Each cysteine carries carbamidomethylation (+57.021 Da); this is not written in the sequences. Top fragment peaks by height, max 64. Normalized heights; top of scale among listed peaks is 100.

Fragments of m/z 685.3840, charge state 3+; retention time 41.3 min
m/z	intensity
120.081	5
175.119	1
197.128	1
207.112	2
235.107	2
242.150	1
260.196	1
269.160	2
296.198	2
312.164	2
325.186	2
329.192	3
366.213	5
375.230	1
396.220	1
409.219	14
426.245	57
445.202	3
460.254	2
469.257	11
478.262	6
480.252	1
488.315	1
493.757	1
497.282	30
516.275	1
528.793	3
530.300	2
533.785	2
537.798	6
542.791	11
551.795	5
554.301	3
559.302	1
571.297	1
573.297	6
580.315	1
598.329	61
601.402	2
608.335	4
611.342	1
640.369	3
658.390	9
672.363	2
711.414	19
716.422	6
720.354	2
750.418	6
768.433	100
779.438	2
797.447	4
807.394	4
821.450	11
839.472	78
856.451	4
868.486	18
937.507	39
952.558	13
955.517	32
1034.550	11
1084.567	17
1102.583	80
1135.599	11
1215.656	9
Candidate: not identified

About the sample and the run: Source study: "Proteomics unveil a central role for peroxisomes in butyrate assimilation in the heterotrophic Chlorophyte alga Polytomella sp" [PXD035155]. The biological source of the sample is Polytomella sp. SAG 198.80. Conditions of this sample: strain: SAG 198.80; material: cells; medium: HBP medium with butyrate (1 gC/L); time: exponential growth phase. Proteolysis: trypsin. The experiment used Q Exactive HF as its mass spectrometer.